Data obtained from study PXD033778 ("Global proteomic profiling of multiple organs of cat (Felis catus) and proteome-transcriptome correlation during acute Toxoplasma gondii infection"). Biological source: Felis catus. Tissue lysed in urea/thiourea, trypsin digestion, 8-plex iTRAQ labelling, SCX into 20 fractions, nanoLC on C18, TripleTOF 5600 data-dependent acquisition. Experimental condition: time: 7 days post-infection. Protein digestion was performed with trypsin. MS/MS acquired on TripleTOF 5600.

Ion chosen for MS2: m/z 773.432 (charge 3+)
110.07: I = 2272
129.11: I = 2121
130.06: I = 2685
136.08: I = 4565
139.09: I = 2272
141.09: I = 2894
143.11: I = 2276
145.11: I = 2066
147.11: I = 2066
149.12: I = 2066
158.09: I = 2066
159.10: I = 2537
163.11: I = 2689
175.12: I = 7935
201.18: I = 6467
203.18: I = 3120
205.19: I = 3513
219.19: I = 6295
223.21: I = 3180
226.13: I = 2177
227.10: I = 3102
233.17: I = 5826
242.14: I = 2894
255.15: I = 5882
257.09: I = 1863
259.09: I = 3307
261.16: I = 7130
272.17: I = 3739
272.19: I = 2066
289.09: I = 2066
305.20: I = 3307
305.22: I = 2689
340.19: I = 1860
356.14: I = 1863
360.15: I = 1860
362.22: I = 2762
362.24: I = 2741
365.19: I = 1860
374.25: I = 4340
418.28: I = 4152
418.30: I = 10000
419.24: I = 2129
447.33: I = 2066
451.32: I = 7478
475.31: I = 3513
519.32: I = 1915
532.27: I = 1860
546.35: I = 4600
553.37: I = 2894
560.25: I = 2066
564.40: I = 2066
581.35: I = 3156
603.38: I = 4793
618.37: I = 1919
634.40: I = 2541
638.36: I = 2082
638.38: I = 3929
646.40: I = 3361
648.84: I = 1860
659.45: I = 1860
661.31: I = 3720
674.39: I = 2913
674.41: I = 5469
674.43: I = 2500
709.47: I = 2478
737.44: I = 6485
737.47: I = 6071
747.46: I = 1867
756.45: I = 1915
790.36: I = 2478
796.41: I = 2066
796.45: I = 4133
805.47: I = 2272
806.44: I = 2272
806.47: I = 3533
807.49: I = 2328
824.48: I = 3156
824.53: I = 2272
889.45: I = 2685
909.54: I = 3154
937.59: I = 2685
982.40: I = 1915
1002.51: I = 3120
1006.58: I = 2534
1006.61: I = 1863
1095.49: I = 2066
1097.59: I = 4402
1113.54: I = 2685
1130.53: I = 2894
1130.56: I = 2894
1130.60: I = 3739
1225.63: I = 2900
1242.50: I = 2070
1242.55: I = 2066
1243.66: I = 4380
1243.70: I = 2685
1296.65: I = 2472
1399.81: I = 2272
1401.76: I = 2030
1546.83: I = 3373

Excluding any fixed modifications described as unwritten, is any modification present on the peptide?
Yes (an iTRAQ 8-plex tag on the N-terminus, carbamidomethylation on C7 and an iTRAQ 8-plex tag on K15).

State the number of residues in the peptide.
A total of 15 residues.

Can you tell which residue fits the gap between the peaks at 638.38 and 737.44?
A difference of 99.06 is observed; it matches valine (V), residue mass 99.07.

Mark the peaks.
y1 +K[+304.2054] at 451.32, y4 +DET at 796.45, b1 +[+304.2054]-L at 418.30, b3 +YG at 638.38, b4 +V at 737.44, b5 +S at 824.48, b7 +LC[+57.0215] at 1097.59, b5-H2O at 806.47, a2 at 553.37, immonium Y at 136.08

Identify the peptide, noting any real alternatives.
1. [+304.2054]-LYGVSLC[+57.0215]QAILDETK[+304.2054]	secure